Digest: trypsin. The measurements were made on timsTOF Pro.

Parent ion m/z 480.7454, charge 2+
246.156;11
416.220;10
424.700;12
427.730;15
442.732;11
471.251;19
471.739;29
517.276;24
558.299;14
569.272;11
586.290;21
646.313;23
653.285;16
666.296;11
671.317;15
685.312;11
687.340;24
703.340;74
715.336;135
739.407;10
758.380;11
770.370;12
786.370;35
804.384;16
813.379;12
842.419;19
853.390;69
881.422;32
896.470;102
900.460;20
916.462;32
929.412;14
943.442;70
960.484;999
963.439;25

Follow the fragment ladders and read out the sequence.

Precursor (2+) at m/z 480.7454: neutral mass 959.476 Da.

Series: y; read from: C-terminus; start: water plus a proton (19.018):
y2 246.156: +227.138 = a gap consistent with A + R, or L/I + N, or Q + V
y? 517.276: +271.120 = a gap consistent with D + R
y? 646.313: +129.037 = E
y? 703.340: +57.027 = G
End of the y ladder to MH+: 257.14 = a gap consistent with E + K, or R + T

Here is the b series, read from the N-terminus and starting from a proton (1.007):
b? 586.290: +585.283 = a gap, not read here
b? 715.336: +129.046 = E
b? 786.370: +71.034 = A
(MH+ - H2O) less the final b ion: 156.10 = R

b 586.290 plus y 517.276 differs from the neutral mass plus two protons by 142.08 = a gap consistent with A + A

These singly charged ions give only part of the sequence: [257.14]GE[142.08]EAR.

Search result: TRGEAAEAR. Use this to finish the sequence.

257.14 = TR (calculated 257.149)
142.08 = AA (calculated 142.074)
Its calculated mass is 959.478 Da, and the precursor gives 959.476.

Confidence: highly likely
Fragment assignments:
246.156 y2
517.276 y5
646.313 y6
703.340 y7
586.290 b6
715.336 b7
786.370 b8
842.419 y8-NH3
569.272 b6-NH3
558.299 a6
687.340 a7
758.380 a8
471.739 parent-H2O(2+)
960.484 parent